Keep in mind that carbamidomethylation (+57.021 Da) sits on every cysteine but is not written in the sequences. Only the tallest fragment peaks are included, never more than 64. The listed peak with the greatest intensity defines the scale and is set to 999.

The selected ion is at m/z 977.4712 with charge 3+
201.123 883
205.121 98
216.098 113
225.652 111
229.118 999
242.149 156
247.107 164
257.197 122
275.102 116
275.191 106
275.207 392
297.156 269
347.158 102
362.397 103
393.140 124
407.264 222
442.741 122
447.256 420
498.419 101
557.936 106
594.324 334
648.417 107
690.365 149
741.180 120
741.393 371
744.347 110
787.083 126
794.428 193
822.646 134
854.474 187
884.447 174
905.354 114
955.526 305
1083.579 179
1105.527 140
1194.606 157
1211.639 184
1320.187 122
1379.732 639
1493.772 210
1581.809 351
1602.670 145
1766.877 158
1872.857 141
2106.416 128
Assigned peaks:
275.207,y2
447.256,y4
594.324,y5
741.393,y6
854.474,y7
955.526,y8
1083.579,y9
1211.639,y10
1379.732,y12
690.365,y12++
1493.772,y13
1766.877,y15
229.118,b2
257.197,y2-H2O
1194.606,y10-NH3
905.354,b8-H2O
201.123,a2
216.098,NT internal
242.149,LQ internal
297.156,PAQ internal
393.140,YND internal
Likeliest peptide: VEYNDNTSLQWSNPAQQTLFFGDKK, 99%
PTMs: none | Formula: C131H192N34O43 | Calculated monoisotopic mass: 2929.3883 Da | Mass error: +1.2 ppm | Matched intensity: 66% | Bond coverage: 12 of 24 | Protein match: Ig-like domain-containing protein (cadm2a, A0A8C4H3B1) | Order not shown by the fragments: V1-E2, Y3-Q10, W11-S12, P14-A15, G22-D23

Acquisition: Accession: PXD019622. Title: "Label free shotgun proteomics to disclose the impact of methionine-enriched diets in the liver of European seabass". This sample is of Dicentrarchus labrax origin. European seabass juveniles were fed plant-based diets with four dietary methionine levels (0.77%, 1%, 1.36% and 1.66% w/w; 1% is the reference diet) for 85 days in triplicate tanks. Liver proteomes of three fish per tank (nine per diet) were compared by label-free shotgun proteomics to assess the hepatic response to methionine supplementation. Sample conditions: material: liver; time: 85 days of feeding. Digestion: trypsin. Which instrument? Q Exactive.